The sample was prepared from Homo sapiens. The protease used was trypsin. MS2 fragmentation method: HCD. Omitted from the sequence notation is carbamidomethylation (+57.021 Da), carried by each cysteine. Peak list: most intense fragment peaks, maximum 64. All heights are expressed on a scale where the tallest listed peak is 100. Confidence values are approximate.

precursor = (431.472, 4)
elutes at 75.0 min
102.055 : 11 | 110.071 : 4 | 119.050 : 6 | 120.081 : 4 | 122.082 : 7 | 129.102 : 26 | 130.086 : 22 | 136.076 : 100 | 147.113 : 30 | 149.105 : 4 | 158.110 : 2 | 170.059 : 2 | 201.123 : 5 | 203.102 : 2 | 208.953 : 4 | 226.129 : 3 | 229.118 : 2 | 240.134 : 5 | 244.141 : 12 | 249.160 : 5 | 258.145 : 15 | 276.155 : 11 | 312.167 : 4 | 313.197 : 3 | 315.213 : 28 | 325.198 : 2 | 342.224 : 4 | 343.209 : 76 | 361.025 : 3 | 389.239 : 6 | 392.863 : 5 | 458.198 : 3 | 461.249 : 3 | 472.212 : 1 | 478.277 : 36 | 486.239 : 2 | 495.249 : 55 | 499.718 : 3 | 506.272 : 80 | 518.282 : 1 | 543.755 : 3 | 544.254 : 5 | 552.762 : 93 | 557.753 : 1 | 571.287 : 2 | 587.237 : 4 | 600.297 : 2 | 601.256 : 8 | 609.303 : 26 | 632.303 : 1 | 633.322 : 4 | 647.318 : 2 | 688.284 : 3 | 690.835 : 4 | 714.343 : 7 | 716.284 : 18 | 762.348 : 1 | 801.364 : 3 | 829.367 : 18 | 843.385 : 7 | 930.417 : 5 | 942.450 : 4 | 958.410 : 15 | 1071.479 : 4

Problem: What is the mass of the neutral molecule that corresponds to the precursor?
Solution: Applying (m/z − 1.00728) × 4 yields 1721.859 Da.

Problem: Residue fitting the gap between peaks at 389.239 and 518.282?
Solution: The gap amounts to 129.043; the matching residue is glutamate (E) at residue mass 129.043.

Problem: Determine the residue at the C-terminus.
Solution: Lysine (K)

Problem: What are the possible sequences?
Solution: RSVYIDARDEELEK
Estimated probability: 0.99
Could also be: none found

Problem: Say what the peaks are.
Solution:
102.055 → Imm-E
129.102 → y1-H2O
130.086 → y1-NH3
136.076 → Imm-Y
147.113 → y1
201.123 → internal ID-CO
226.129 → b2-H2O
229.118 → internal ID
244.141 → b2
258.145 → y2-H2O
276.155 → y2
315.213 → a3
325.198 → b3-H2O
343.209 → b3
389.239 → y3
458.198 → internal DARD
472.212 → internal ARDE
478.277 → a4
486.239 → y8-H2O^2+
495.249 → y8^2+
506.272 → b4
518.282 → y4
543.755 → y9-H2O^2+
544.254 → y9-NH3^2+
552.762 → y9^2+
600.297 → y10-H2O^2+
609.303 → y10^2+
647.318 → y5
690.835 → y11^2+
762.348 → y6

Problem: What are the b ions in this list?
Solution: b2, b3 and b4.